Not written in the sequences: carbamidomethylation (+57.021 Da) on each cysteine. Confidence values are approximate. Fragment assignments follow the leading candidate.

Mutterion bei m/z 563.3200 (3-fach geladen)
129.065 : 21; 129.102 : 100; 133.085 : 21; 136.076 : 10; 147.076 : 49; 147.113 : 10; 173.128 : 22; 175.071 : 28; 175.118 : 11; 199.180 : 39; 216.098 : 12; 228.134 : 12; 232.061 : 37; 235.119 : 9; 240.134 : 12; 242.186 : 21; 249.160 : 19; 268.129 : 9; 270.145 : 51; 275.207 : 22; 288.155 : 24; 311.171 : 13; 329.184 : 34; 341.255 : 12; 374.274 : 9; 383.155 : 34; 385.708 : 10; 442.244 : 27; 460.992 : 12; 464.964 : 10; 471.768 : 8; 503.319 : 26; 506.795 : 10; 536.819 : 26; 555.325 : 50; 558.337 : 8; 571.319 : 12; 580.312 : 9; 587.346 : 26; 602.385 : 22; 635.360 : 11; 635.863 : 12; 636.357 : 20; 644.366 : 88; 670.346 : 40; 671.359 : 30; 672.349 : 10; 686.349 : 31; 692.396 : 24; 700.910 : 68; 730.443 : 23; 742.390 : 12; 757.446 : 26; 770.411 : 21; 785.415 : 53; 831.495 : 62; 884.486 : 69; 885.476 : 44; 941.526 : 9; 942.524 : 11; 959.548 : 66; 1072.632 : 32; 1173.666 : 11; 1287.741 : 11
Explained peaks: y1 +K (147.113); y2 +K (275.207); y3 +V (374.274); y4 +E (503.319); y5 +V (602.385); y6 +Q (730.443); y7 +T (831.495); y8 +Q (959.548); y9 +L (1072.632); y9++ (536.819); y10++ +T (587.346); y11++ +N (644.366); y12++ +I (700.910); y13++ +I (757.446); b2 +SS (175.071); b3 +I (288.155); y1-H2O (129.102); y8-NH3 (942.524); y8-NH3++ (471.768); y11-H2O++ (635.360); y12-NH3++ (692.396); b3-H2O (270.145); a2 (147.076); int(NT) (216.098); int(IN) (228.134); y11-H2O++ isotope (635.863)
Top candidate: SSIINTLQTQVEVKK [90%]
PTMs: none; Error: -7.9 ppm; Intensity explained: 51%; Species: Homo sapiens

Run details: Species sampled: Homo sapiens. The fragments were produced by HCD.